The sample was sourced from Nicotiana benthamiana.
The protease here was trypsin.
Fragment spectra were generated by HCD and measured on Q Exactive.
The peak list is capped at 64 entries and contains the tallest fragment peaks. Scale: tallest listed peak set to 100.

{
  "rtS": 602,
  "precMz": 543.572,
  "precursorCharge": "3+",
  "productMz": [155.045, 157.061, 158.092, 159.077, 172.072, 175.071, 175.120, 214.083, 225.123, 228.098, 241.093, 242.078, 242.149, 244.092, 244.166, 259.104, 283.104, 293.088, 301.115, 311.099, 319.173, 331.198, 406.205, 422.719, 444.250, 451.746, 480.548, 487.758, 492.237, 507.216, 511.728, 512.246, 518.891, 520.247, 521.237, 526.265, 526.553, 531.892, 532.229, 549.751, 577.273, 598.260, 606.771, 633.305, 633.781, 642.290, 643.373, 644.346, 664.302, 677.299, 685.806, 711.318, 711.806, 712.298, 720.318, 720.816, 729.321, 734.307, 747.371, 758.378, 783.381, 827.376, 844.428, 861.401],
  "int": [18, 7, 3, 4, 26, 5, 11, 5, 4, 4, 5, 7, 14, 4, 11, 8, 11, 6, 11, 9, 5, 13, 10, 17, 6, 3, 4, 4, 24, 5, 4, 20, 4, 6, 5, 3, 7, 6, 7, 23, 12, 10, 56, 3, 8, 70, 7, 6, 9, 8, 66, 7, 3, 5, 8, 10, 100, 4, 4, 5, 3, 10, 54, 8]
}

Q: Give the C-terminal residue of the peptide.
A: Arginine [R].

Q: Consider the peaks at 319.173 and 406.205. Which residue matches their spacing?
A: Between the peaks lies a gap of 87.032, matching serine (S), for which the residue mass is 87.032.

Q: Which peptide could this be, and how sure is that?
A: GNSSANDRYSGNSSGR [very strong, 99%]

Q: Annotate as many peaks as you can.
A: [(155.045, "b2-NH3"), (157.061, "internal SS-H2O"), (158.092, "y1-NH3"), (159.077, "internal SA"), (172.072, "b2"), (175.071, "internal SS"), (175.120, "y1"), (241.093, "b3-H2O"), (242.078, "b3-NH3"), (259.104, "b3"), (301.115, "internal AND"), (319.173, "y3"), (406.205, "y4"), (492.237, "y9++"), (520.247, "y5"), (549.751, "y10++"), (577.273, "y6"), (598.260, "y11-NH3++"), (606.771, "y11++"), (633.781, "y12-NH3++"), (642.290, "y12++"), (664.302, "y7"), (677.299, "y13-NH3++"), (685.806, "y13++"), (720.318, "y14-H2O++"), (720.816, "y14-NH3++"), (729.321, "y14++")]

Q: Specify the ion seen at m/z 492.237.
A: m/z 492.237 represents y9++, namely the last 9 residues (RYSGNSSGR), charge 2+.

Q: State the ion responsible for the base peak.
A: At m/z 729.321 the ion is y14++, which denotes the last 14 residues (SSANDRYSGNSSGR), charge 2+.